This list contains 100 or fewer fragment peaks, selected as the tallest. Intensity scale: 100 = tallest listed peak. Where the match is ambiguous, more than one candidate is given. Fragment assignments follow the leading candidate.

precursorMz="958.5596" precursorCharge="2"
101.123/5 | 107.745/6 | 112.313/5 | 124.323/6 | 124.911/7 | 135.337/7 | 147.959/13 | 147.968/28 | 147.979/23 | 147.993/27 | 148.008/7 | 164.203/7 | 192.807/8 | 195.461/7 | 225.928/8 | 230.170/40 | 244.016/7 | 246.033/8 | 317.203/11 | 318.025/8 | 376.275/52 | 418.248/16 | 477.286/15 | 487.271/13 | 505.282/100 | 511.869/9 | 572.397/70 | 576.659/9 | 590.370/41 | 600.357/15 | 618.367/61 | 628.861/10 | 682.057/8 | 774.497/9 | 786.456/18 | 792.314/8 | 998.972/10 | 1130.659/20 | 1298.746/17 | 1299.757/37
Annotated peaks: 505.282 = b3, 572.397 = y3, 618.367 = b4, 376.275 = y1, 590.370 = a4, 230.170 = tag ion, 1130.659 = y9, 786.456 = b6, 1298.746 = y11, 418.248 = b2, 600.357 = b4-H2O, 477.286 = a3, 487.271 = b3-H2O, 317.203 = b1, 774.497 = y5
Peptide candidates:
  (+229.16)-STSIPAPTSATTPVK(+229.16) [99%]
PTMs: a TMT 6/10/11-plex tag on the N-terminus and a TMT 6/10/11-plex tag on K15 | Formula: C79[13C]8H148N18[15N]2O27 | Precursor mass error: +0.8 ppm | Cleavages seen: 8 of 14 | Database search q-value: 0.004 | Order taken from the database: P5-A6, P7-A10, P13-V14

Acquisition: The material is from Canis lupus familiaris. Conditions of this sample: strain: MDCK-II. Digestion was done with trypsin. Recorded on Orbitrap Fusion Lumos.